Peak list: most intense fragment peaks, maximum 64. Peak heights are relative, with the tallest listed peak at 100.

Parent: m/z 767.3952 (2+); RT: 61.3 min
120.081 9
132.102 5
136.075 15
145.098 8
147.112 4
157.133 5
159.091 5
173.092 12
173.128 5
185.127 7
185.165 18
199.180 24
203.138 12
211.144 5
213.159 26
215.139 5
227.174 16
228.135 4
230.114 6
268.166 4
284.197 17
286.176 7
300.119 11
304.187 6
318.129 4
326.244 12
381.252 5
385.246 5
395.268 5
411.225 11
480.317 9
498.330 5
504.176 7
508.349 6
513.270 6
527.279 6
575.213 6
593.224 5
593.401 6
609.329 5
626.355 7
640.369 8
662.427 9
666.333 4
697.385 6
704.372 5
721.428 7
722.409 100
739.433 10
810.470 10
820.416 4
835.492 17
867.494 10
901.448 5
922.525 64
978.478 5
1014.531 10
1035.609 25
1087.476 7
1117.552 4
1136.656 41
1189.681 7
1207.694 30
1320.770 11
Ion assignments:
- y1 +L, 132.10
- y2 +A, 203.14
- y3 +T, 304.19
- b2 +II, 227.17
- b3 +G, 284.20
- b6 +LDQ, 640.37
- b7 +V, 739.43
- b8 +A, 810.47
- b9 +G, 867.49
- b10 +M[+15.9949], 1014.53
- y2-H2O, 185.13
- y3-H2O, 286.18
- b7-H2O, 721.43
- b7-NH3, 722.41
- a2, 199.18
- VAG internal, 228.14
- SET-H2O internal, 300.12
- SET internal, 318.13
Sequence: IIGLDQVAGM[+15.9949]SETAL
Conf.: 0.99
PTMs: oxidation on M10; Calculated mass: 1532.7756 Da; Explained intensity: 36%; Backbone bonds with an ion: 10 of 14; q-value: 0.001; Taxon: Homo sapiens; Specificity: one end was not made by the enzyme; Order taken from the database: L4-Q6, S11-E12

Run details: Sample source (organism): Homo sapiens. SILAC (13C6-Arg, D4-Lys); APEX-G3BP1 or empty-vector APEX biotin-tyramide/H2O2 proximity labelling; streptavidin bead pull-down; light and heavy pull-downs mixed; Orbitrap Fusion Lumos LC-MS/MS. The protease used was trypsin. MS/MS on Orbitrap Fusion Lumos, fragmentation by HCD.